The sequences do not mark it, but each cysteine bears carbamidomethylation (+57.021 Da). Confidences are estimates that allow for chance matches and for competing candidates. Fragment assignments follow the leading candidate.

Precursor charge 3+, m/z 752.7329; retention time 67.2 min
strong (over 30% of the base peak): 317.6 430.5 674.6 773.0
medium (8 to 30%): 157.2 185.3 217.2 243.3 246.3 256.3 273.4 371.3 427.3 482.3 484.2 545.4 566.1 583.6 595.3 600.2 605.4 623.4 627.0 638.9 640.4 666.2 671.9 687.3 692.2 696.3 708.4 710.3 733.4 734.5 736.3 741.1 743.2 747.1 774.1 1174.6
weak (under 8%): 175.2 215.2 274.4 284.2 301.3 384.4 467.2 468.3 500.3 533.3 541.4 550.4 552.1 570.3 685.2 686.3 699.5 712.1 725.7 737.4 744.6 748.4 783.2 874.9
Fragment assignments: y1 +R at 175.2, y2 +A at 246.3, y3 +A at 317.6, y4 +I at 430.5, y5 +D at 545.4, y5²⁺ at 273.4, y6 +E at 674.6, y11 at 1174.6, y13²⁺ +SE at 696.3, b2 +AI at 185.3, b3 +A at 256.3, b4 +K[Carbamyl] at 427.3, b5 +G at 484.2, b6 +V at 583.6, b7 +G at 640.4, b12²⁺ at 570.3, b14²⁺ +NE at 692.2, b7-NH3 at 623.4, b16-H2O²⁺ at 783.2, a2 or y1-H2O at 157.2, p-H2O³⁺ at 747.1
Peptide candidates:
1. AIAK[Carbamyl]GVGIISEGNETVEDIAAR, probability 90%
Mods: carbamylation on K4
Formula: C95H162N28O35
Calculated monoisotopic mass: 2255.1757 Da
Bond coverage: 16 of 21
Observed mass: 2255.177 Da
Residues whose order the peaks leave open: A1-I2, S10-E11, N13-E14, T15-V16

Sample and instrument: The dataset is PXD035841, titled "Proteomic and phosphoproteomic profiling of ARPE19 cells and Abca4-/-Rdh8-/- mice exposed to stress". Species in the dataset: Homo sapiens and Mus musculus. Sample details: genotype: Abca4-/-Rdh8-/- double knockout; material: retina. Proteins were proteolysed with trypsin. Mass spectrometer Orbitrap Fusion Lumos, fragmentation HCD. MS2 resolution: low (0.5 m/z tolerance).